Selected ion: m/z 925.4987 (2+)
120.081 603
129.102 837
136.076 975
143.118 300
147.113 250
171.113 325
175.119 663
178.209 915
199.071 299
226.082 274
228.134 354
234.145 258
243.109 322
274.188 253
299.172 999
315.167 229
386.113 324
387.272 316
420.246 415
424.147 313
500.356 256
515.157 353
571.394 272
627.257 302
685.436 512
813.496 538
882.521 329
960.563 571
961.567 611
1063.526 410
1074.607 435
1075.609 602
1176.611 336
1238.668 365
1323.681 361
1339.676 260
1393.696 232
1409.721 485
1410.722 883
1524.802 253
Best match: (+42.01)-EQLGEYKFQNALLVR (confidence 0.99)
Modified residues: acetylation on the N-terminus; Elemental formula: C84H132N22O25; Mass error: +5.1 ppm; Explained intensity: 37%; Precursor neutral mass: 1848.983 Da
Marked peaks:
120.081 603 imm(F)
129.102 837 ?
136.076 975 imm(Y)
143.118 300 ?
147.113 250 ?
171.113 325 ?
175.119 663 y1
178.209 915 ?
199.071 299 ?
226.082 274 ?
228.134 354 ?
234.145 258 ?
243.109 322 ?
274.188 253 y2
299.172 999 internal QLG
315.167 229 ?
386.113 324 ?
387.272 316 y3
420.246 415 ?
424.147 313 ?
500.356 256 y4
515.157 353 ?
571.394 272 y5
627.257 302 ?
685.436 512 y6
813.496 538 y7
882.521 329 ?
960.563 571 y8
961.567 611 y8 iso1
1063.526 410 ?
1074.607 435 ?
1075.609 602 ?
1176.611 336 ?
1238.668 365 ?
1323.681 361 ?
1339.676 260 ?
1393.696 232 ?
1409.721 485 ?
1410.722 883 ?
1524.802 253 ?

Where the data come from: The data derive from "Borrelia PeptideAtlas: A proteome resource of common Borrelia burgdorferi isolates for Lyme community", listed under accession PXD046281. The analysed material came from Borreliella burgdorferi. Experimental condition: run type: fraction series; strain: B31-5A4; extract: total proteome, high pH reversed-phase fractionation; fraction: fraction 8.